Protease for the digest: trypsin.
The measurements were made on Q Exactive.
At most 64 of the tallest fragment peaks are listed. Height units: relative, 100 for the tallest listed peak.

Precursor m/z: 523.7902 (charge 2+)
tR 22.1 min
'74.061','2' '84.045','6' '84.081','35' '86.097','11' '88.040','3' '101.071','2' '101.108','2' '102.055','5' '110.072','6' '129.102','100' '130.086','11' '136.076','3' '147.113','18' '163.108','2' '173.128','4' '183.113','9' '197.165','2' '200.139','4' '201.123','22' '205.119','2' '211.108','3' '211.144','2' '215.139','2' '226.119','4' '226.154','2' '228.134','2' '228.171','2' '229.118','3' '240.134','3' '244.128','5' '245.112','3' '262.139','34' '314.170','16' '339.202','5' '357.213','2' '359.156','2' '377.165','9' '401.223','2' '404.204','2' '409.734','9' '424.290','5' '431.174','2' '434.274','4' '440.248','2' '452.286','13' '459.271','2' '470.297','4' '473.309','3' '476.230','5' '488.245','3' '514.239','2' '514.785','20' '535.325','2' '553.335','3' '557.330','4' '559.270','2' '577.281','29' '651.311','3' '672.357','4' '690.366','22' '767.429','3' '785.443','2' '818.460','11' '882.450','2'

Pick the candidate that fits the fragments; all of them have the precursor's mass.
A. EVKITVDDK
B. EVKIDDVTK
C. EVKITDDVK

Final answer: A, EVKITVDDK. A count of matched b and y ions gives 13 for A, 9 for B and 10 for C.

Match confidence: secure, 99%
Fragment assignments: 74.061 -> imm. T | 84.045 -> imm. E-H2O | 84.081 -> imm. K-NH3 | 86.097 -> imm. L/I | 88.040 -> imm. D | 101.108 -> imm. K | 102.055 -> a1 | 129.102 -> y1-H2O | 130.086 -> y1-NH3 | 147.113 -> y1 | 201.123 -> a2 | 211.108 -> b2-H2O | 215.139 -> IT internal | 228.171 -> VK internal | 229.118 -> b2 | 244.128 -> y2-H2O | 245.112 -> y2-NH3 | 262.139 -> y2 | 339.202 -> b3-H2O | 357.213 -> b3 | 359.156 -> y3-H2O | 377.165 -> y3 | 401.223 -> y7-NH3++ | 409.734 -> y7++ | 431.174 -> TVDD internal | 452.286 -> b4-H2O | 459.271 -> y8++ | 470.297 -> b4 | 476.230 -> y4 | 514.785 -> prec-H2O++ | 553.335 -> b5-H2O | 559.270 -> y5-H2O | 577.281 -> y5 | 672.357 -> y6-H2O | 690.366 -> y6 | 767.429 -> b7-H2O | 785.443 -> b7 | 818.460 -> y7 | 882.450 -> b8-H2O